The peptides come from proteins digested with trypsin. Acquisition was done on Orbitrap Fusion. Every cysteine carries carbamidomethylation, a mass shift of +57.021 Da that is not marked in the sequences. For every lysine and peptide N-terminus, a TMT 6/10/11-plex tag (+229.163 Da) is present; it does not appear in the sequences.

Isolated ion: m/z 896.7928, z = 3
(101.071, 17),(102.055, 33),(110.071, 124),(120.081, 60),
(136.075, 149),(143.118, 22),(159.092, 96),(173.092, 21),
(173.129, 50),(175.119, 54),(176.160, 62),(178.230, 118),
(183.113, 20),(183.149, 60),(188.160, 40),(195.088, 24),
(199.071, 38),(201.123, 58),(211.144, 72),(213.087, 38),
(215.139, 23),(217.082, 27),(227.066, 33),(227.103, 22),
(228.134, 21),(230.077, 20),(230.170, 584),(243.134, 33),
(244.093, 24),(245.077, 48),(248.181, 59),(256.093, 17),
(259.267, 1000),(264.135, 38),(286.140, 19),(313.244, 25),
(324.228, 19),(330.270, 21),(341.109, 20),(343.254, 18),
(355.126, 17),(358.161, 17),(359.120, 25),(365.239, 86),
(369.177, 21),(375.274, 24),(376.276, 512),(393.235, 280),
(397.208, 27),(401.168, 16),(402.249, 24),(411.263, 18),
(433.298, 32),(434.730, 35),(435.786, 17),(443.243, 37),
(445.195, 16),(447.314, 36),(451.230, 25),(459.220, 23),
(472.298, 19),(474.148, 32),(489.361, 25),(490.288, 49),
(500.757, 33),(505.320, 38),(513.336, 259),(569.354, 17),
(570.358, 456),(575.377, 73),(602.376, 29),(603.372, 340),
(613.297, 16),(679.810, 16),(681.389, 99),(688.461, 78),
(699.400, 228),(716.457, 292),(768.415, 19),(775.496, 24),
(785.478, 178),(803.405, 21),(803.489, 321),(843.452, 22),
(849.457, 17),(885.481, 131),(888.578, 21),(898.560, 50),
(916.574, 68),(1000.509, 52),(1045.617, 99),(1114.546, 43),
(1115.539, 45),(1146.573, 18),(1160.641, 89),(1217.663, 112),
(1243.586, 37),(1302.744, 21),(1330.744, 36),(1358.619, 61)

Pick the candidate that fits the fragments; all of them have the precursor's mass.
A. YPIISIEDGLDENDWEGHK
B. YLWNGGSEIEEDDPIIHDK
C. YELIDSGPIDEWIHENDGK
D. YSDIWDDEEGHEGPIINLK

(A)
Matched b and y ions: 22 for A, 2 for B, 4 for C and 3 for D.

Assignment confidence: 99%
What each peak is: {"102.06": "immonium E", "110.07": "immonium H", "136.08": "immonium Y", "159.09": "immonium W", "173.13": "internal IS-CO", "183.11": "internal IS-H2O", "183.15": "internal PI-CO", "195.09": "internal GH", "201.12": "internal IS", "211.14": "internal PI", "215.14": "internal IE-CO", "217.08": "internal ED-CO", "227.07": "internal ED-H2O", "230.08": "internal ND", "230.17": "cleaved tag", "243.13": "internal IE", "244.09": "internal EN", "245.08": "internal ED", "286.14": "internal DGL", "324.23": "internal PII", "341.11": "internal DEN-H2O", "358.16": "internal IED", "359.12": "internal DEN", "365.24": "a_1", "376.28": "y_1", "393.24": "b_1", "401.17": "internal DGLD", "411.26": "internal PIIS", "434.73": "y_5-NH3^2", "443.24": "y_5^2", "445.20": "internal SIED", "474.15": "internal DEND", "490.29": "b_2", "500.76": "y_6^2", "513.34": "y_2", "570.36": "y_3", "575.38": "a_3", "603.37": "b_3", "613.30": "y_8-H2O^2", "679.81": "y_9^2", "681.39": "y_4-H2O", "688.46": "a_4", "699.40": "y_4", "716.46": "b_4", "775.50": "a_5", "785.48": "b_5-H2O", "803.49": "b_5", "885.48": "y_5", "888.58": "a_6", "898.56": "b_6-H2O", "916.57": "b_6", "1000.51": "y_6", "1045.62": "b_7", "1114.55": "y_7", "1160.64": "b_8", "1217.66": "b_9", "1243.59": "y_8", "1330.74": "b_10", "1358.62": "y_9"}